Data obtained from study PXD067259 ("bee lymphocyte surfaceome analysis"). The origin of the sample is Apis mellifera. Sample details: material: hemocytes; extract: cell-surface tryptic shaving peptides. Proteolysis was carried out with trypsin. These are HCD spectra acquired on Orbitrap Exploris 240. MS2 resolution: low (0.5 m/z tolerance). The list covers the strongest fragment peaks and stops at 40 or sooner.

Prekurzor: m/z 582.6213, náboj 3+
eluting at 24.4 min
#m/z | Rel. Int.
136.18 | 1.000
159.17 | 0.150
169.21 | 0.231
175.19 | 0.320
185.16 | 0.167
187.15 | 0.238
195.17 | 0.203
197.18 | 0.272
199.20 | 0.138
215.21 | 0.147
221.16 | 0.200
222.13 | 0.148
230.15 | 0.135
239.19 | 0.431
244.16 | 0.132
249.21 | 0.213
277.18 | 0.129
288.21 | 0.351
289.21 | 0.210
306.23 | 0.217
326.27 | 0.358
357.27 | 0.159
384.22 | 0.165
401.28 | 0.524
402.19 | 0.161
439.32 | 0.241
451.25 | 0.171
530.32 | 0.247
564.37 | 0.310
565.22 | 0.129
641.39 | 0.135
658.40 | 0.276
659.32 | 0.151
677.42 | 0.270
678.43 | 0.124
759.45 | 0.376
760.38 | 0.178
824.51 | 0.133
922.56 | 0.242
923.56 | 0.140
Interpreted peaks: y1 +R at 175.19, y3 +PE at 401.28, y4 +E at 530.32, y5 +Q at 658.40, y6 +T at 759.45, y7 +Y at 922.56, b2 +TH at 239.19, b5 +PVE at 564.37, b6 +I at 677.42, b7 +F at 824.51, y3-NH3 at 384.22, y5-NH3 at 641.39, b2-H2O at 221.16, imm Y at 136.18, y3 13C at 402.19, b5 13C at 565.22, y5 13C at 659.32, b6 13C at 678.43, y6 13C at 760.38, y7 13C at 923.56
Best candidate: THPVEIFYTQEPER
Posterior probability: 0.99
Other possibilities: none
Formula: C79H116N20O25
Cleavages seen: 9 of 13
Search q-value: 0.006
Precursor neutral mass: 1744.842 Da
Order taken from the database: T1-H2, P3-E5, P12-E13